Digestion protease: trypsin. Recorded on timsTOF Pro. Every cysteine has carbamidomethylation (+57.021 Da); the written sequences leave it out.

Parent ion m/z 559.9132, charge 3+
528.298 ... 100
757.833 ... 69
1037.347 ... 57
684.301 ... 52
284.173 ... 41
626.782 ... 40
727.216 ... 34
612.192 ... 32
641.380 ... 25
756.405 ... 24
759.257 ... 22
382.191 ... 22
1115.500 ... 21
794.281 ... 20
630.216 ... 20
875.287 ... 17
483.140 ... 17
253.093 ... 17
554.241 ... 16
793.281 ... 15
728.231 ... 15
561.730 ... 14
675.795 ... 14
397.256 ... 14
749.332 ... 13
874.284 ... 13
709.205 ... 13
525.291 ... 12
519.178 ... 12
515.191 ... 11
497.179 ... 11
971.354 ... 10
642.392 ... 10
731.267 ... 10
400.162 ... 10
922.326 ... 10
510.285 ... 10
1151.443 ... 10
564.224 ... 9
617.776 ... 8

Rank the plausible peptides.
YFDHDDEDIMLHK
Estimated probability: 0.99

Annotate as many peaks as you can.
int. DH	253.093
y2+	284.173
int. MLH	382.191
y3+	397.256
int. FDH	400.162
y4-H2O+	510.285
int. FDHD	515.191
b8++	519.178
y4+	528.298
parent-NH3+++	554.241
y10-H2O++	617.776
y10++	626.782
y5+	641.380
y11-NH3++	675.795
y11++	684.301
y12-NH3++	749.332
y6+	756.405
y12++	757.833
b6+	793.281
b7+	922.326
b8+	1037.347
y9+	1115.500

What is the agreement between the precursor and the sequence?
Expected m/z 559.9120; deviation +2.2 ppm.